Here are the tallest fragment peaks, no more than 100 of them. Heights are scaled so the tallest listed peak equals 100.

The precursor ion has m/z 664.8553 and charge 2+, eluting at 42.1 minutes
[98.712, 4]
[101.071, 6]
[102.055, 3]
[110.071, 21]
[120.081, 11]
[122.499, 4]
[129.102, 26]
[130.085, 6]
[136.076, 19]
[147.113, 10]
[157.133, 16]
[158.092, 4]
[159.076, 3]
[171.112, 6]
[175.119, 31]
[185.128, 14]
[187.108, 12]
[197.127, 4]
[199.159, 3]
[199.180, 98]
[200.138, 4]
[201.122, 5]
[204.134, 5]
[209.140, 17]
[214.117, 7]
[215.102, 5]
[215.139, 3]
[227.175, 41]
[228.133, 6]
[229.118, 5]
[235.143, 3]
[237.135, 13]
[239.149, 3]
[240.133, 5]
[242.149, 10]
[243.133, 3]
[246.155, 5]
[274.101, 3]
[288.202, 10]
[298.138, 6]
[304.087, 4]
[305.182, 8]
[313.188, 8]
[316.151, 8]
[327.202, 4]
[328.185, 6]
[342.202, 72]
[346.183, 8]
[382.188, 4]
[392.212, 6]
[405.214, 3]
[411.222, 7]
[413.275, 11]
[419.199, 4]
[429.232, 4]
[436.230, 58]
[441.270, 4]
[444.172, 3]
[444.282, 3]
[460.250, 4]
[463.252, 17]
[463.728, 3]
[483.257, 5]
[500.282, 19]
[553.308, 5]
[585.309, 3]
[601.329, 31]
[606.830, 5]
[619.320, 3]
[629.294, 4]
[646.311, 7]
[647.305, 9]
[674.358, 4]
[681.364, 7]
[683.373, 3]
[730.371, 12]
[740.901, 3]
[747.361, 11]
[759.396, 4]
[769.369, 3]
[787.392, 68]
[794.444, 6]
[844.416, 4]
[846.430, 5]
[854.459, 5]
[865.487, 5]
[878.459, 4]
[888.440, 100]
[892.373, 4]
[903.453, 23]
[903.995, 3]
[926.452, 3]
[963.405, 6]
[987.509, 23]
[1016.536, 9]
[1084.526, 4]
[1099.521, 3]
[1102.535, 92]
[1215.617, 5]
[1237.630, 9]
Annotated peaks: {"y1+ +R": 175.119, "y4+ +PVE": 500.282, "y5+ +T": 601.329, "y6+ +E": 730.371, "y7+ +G": 787.392, "y8+ +T": 888.440, "y9+ +V": 987.509, "y10+ +D": 1102.535, "y11+ +I": 1215.617, "b2+ +II": 227.175, "b3+ +D": 342.202, "b4+ +V": 441.270, "y1-NH3+": 158.092, "y4-NH3+": 483.257, "y10-H2O+": 1084.526, "a2+": 199.180, "a4+": 413.275, "TG internal": 159.076, "DV-CO internal": 187.108, "PV internal": 197.127, "VT internal": 201.122, "DV internal": 215.102, "ID internal": 229.118, "DVT-H2O internal": 298.138, "DVT internal": 316.151, "IDV internal": 328.185, "IDVT internal": 429.232, "immonium E": 102.055}
Interpretation: IIDVTGETPVER (confidence 99%)
Theoretical neutral mass: 1327.6983 Da; Explained intensity: 55%; Backbone bonds with an ion: 9 of 11; Measured neutral mass: 1327.696 Da; Order not shown by the fragments: P9-E11

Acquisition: The sample material stems from Maribacter sp. MAR_2009_72. The study asks how particle-associated Maribacter strains degrade laminarin without a canonical polysaccharide utilization locus. Maribacter sp. MAR_2009_72 was grown on limiting casamino acids alone or with added laminarin, glucose or galactose, in triplicate cultures, and whole-cell proteomes were compared. Sample details: strain: MAR_2009_72 (DSM 29384); material: cells; medium: HaHa_100V with 0.3 g/L casamino acids; treatment: galactose; dose: 2 g/L; time: harvest at OD600 0.25. Proteins were cut into peptides with trypsin. The spectra come from Q Exactive HF, and fragmentation was by HCD.